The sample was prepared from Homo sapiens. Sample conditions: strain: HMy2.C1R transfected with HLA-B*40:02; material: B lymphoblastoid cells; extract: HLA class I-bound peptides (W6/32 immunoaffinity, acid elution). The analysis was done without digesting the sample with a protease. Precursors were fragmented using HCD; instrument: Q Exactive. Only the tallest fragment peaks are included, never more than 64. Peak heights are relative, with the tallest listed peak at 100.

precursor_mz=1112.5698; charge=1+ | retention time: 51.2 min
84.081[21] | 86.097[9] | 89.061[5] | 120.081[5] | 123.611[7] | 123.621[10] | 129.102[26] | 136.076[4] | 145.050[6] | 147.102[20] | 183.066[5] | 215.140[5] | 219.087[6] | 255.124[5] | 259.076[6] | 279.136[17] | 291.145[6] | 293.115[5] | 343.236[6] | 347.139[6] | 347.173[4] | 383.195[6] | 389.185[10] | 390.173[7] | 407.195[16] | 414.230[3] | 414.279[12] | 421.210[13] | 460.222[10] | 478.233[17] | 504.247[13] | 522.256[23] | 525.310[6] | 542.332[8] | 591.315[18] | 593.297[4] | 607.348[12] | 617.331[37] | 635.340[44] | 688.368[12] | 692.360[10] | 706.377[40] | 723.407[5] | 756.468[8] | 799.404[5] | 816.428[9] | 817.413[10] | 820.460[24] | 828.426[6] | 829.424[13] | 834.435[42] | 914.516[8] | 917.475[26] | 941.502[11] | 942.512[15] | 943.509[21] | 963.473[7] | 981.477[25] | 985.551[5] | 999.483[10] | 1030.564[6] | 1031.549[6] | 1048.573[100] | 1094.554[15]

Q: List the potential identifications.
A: YEKTIAQM[Oxidation]I [confident, 99%]

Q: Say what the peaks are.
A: [(1048.573, "prec-CH4SO"), (635.340, "b5"), (834.435, "b7"), (706.377, "b6"), (617.331, "b5-H2O"), (917.475, "b8-CH4SO"), (981.477, "b8"), (820.460, "y7"), (522.256, "b4"), (84.081, "Imm-K-NH3"), (591.315, "y5"), (279.136, "y2"), (478.233, "y4"), (407.195, "y3"), (1094.554, "prec-H2O"), (504.247, "b4-H2O"), (421.210, "b3"), (607.348, "a5"), (688.368, "b6-H2O"), (389.185, "y3-H2O"), (817.413, "b7-NH3"), (692.360, "y6"), (460.222, "y4-H2O"), (86.097, "Imm-L/I"), (816.428, "b7-H2O"), (347.139, "internal-AQM[Oxidation]"), (343.236, "internal-KTI"), (293.115, "b2"), (215.140, "y2-CH4SO"), (136.076, "Imm-Y")]

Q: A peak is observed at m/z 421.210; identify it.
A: m/z 421.210 corresponds to b3, i.e. the first 3 residues (YEK), charge 1+.

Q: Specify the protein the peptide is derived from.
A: Transforming acidic coiled-coil-containing protein 1 (TACC1, O75410), residues 645 to 653 (shared; other genes: 1).

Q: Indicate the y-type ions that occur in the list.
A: y2, y3, y4, y5, y6 and y7.